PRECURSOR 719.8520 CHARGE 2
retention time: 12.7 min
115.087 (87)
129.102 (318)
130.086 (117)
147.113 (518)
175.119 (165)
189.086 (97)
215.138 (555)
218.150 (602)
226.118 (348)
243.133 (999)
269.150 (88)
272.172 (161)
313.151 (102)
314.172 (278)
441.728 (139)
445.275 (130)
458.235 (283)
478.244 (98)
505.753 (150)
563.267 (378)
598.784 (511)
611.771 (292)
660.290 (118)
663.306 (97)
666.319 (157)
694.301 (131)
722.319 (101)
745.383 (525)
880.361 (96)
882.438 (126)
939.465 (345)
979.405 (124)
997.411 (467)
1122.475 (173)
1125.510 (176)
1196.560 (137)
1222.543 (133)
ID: IEAN[+0.9840]AGHGGADQVAK (0.98)
Elemental formula: C59H95N19O23
Theoretical neutral mass: 1437.6848 Da
Mass error: +3.2 ppm
Share of listed intensity explained: 67%
Cleavages seen: 11 of 14
Source protein: prolyl oligopeptidase (pep, Q1DAS8)
Position in protein: 645-659
Neutral mass: 1437.689 Da
Peak annotations: y1-H2O (129.102); y1-NH3 (130.086); y1 (147.113); a2 (215.138); y2 (218.150); b2 (243.133); b3 (314.172); y9++ (441.728); y4 (445.275); y11++ (505.753); y12++ (563.267); y13++ (598.784); y14++ (663.306); y8 (745.383); y9 (882.438); y10 (939.465); b12 (1122.475); y12 (1125.510); y13 (1196.560)

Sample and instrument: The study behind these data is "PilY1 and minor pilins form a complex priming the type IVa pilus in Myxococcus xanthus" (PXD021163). The origin of the sample is Myxococcus xanthus DK 1622. Conditions of this sample: strain: DK1622 derivative. The proteins had been digested by trypsin. The instrument in this experiment was Q Exactive.